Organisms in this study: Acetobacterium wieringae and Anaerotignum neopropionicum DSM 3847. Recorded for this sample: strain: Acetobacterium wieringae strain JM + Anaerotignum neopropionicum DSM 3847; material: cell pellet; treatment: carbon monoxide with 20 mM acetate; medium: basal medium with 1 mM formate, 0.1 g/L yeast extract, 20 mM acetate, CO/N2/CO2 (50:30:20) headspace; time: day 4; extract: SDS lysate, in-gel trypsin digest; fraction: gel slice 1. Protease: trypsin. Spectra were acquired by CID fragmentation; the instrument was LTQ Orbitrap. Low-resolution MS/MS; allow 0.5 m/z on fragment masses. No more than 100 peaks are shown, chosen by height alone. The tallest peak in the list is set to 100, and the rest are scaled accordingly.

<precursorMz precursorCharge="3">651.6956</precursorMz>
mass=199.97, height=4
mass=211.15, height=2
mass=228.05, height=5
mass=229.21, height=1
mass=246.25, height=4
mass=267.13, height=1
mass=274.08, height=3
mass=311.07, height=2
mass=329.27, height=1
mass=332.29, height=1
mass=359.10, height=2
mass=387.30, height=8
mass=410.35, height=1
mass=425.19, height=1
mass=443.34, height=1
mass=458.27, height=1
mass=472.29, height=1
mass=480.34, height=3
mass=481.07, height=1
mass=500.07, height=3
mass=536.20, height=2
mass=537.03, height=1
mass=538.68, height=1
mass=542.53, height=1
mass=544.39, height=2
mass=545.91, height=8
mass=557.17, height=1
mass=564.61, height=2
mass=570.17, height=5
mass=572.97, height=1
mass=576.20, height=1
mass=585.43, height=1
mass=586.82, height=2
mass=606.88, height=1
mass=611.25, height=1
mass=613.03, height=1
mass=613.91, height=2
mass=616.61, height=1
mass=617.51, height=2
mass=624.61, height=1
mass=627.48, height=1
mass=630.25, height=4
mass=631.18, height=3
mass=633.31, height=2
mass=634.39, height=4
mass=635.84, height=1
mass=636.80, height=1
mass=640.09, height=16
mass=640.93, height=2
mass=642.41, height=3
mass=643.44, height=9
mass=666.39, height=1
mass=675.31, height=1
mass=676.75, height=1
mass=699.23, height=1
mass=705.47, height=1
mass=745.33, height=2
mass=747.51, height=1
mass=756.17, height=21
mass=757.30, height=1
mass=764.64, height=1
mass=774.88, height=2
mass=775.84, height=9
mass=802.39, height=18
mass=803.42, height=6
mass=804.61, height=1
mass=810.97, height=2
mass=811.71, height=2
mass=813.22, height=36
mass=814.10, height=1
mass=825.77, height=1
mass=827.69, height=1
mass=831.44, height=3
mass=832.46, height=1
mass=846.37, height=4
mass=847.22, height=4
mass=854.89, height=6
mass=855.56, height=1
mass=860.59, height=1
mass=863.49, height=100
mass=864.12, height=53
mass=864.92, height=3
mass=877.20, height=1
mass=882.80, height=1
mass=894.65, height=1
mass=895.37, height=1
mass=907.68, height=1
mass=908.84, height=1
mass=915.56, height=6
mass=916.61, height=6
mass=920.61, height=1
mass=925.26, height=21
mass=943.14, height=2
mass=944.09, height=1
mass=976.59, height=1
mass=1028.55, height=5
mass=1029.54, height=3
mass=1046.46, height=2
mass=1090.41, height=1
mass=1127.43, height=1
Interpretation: NLTNPIEVIKGDDGQIVK
Estimated confidence: near certain
Next best: none
Mass error: +3.6 ppm
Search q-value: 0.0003
Peak labels:
  246.25 y2+
  831.44 y8+
  480.34 y9++
  756.17 y14++
  813.22 y15++
  863.49 y16++
  613.91 y17+++
  228.05 b2+
  832.46 y8+ 13C